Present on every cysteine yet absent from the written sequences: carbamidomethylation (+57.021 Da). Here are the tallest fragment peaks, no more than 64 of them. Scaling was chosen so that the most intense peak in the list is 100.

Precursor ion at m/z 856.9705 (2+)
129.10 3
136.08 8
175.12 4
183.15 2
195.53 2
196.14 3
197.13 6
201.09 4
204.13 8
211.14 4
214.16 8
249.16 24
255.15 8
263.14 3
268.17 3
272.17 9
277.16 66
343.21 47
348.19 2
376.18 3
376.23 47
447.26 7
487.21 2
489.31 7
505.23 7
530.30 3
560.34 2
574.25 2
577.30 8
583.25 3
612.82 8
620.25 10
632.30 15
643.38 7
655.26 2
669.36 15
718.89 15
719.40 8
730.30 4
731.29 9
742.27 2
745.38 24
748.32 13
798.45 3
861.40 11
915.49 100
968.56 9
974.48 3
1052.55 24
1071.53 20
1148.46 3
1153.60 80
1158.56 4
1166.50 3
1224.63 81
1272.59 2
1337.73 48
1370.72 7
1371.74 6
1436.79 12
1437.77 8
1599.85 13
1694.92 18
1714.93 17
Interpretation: IYVLATHGLLSSDAPR
Certainty: firm, 99%
Modified residues: none | Monoisotopic mass: 1711.9257 Da | Precursor mass error: +0.4 ppm | Intensity explained: 77% | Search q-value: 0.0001 | Observed mass: 1711.926 Da | Order taken from the database: G8-L9, S11-D13
Assigned peaks: 175.12 = y1 +R; 272.17 = y2 +P; 343.21 = y3 +A; 632.30 = y6 +SSD; 745.38 = y7 +L; 915.49 = y9 +GL; 1052.55 = y10 +H; 1153.60 = y11 +T; 577.30 = y11^2+; 1224.63 = y12 +A; 612.82 = y12^2+; 1337.73 = y13 +L; 669.36 = y13^2+; 1436.79 = y14 +V; 718.89 = y14^2+; 1599.85 = y15 +Y; 277.16 = b2 +IY; 376.23 = b3 +V; 489.31 = b4 +L; 560.34 = b5 +A; 798.45 = b7 +TH; 968.56 = b9 +GL; 1370.72 = b13; 255.15 = y2-17; 643.38 = b6-18; 249.16 = a2; 263.14 = internal-YV; 447.26 = internal-YVLA; 136.08 = imm. Y

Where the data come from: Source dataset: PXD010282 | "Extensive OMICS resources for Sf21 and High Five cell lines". Species in the dataset: Spodoptera frugiperda and Trichoplusia ni. Enzyme used for proteolysis: trypsin. Fragments with a clear isotope pattern were recalculated as singly charged ions.